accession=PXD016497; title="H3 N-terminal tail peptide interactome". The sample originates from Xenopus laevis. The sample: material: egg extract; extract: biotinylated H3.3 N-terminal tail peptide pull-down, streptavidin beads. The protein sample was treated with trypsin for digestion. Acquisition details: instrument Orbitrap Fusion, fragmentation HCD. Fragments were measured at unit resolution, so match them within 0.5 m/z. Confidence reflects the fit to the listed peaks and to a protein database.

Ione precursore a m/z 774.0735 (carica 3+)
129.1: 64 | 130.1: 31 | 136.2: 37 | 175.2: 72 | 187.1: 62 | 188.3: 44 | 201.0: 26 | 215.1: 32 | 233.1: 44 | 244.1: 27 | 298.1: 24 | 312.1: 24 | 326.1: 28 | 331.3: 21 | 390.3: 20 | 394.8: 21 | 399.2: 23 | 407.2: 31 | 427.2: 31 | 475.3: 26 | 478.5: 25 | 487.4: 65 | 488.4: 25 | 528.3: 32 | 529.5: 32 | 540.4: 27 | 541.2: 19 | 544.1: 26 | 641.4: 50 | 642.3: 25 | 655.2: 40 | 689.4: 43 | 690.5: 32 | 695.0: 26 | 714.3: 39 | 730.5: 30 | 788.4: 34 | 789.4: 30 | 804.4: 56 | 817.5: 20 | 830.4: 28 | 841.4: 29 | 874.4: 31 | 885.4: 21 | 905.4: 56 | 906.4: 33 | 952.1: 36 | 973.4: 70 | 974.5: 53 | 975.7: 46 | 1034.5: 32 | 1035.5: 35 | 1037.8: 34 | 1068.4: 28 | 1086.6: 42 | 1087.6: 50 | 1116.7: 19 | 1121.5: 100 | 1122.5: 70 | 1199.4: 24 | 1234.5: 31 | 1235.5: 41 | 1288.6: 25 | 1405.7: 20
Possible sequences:
* TGFRQVVQGLLSETYLESHR - near certain
Modifications: none; Chemical formula: C102H162N30O32; Calculated mass: 2319.1971 Da; Share of listed intensity explained: 43%; Protein's organism: Xenopus laevis
Matched peaks:
y1: 175.2
y2: 312.1
y3: 399.2
y4: 528.3
y5: 641.4
y6: 804.4
y7: 905.4
y8: 1034.5
y9: 1121.5
y10: 1234.5
b6: 689.4
b7: 788.4
b7^2: 394.8
b9: 973.4
b9^2: 487.4
b10: 1086.6
b10^2: 544.1
immonium Y: 136.2
y5+i: 642.3
y7+i: 906.4
b9+i: 974.5
y9+i: 1122.5